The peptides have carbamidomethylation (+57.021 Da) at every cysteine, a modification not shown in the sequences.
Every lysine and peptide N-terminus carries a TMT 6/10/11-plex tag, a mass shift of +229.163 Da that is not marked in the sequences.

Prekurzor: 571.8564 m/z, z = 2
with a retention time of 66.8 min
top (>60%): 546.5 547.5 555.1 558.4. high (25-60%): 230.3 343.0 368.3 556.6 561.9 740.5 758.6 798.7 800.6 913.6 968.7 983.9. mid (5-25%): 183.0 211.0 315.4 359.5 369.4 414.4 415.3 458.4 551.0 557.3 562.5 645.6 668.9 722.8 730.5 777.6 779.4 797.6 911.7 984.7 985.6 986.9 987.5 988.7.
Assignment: LAGSSLPLR (98%)
Formula: C48[13C]4H92N13[15N]O14 | Precursor error: -3.5 ppm | Bond coverage: 5 of 8 | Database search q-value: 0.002 | Protein match: ATP phosphoribosyltransferase regulatory subunit (hisZ, Q55267) | Species: Synechococcus elongatus | Observed mass: 1141.698 Da
Peak assignments: 558.4 (b4); 740.5 (b6-H2O); 968.7 (b8); 758.6 (b6); 800.6 (y8); 368.3 (y3-NH3); 414.4 (b2); 730.5 (a6); 315.4 (a1)

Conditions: Derived from Synechococcus elongatus PCC 7942 = FACHB-805. The sample: strain: PCC 7942; time: dusk; extract: insoluble pellet fraction. Enzyme used for proteolysis: trypsin. Mass spectrometer: Orbitrap Fusion Lumos. Fragmentation method: CID. Fragment masses are of low resolution, good to about 0.5 m/z.